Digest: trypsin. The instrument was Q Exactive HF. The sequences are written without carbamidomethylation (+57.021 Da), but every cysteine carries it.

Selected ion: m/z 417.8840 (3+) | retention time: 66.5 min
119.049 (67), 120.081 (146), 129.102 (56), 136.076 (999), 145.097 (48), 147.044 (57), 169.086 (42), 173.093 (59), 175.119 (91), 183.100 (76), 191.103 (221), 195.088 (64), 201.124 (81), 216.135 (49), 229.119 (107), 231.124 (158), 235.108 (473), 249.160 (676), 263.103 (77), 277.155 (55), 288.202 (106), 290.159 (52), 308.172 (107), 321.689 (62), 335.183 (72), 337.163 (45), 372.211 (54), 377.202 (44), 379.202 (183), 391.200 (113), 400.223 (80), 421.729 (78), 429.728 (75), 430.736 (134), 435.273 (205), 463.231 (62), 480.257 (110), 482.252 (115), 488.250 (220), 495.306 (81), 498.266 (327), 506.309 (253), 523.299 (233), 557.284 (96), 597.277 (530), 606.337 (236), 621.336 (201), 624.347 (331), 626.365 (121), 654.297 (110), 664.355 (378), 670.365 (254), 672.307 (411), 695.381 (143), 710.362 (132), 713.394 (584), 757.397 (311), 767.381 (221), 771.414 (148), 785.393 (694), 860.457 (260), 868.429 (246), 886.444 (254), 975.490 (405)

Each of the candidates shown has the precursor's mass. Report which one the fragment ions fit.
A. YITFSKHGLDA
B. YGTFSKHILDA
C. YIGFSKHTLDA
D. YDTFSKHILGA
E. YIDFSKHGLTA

Select E (YIDFSKHGLTA). b and y ions that find a matching peak: 3 for A, 0 for B, 4 for C, 0 for D and 9 for E.

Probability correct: 99%
Explained peaks:
120.081: immonium F
136.076: immonium Y
173.093: y2-H2O
191.103: y2
249.160: a2
277.155: b2
308.172: internal HGL
421.729: y8-H2O^2
430.736: y8^2
480.257: y5-H2O
488.250: y9^2
498.266: y5
626.365: y6
695.381: y7-H2O
713.394: y7
860.457: y8
975.490: y9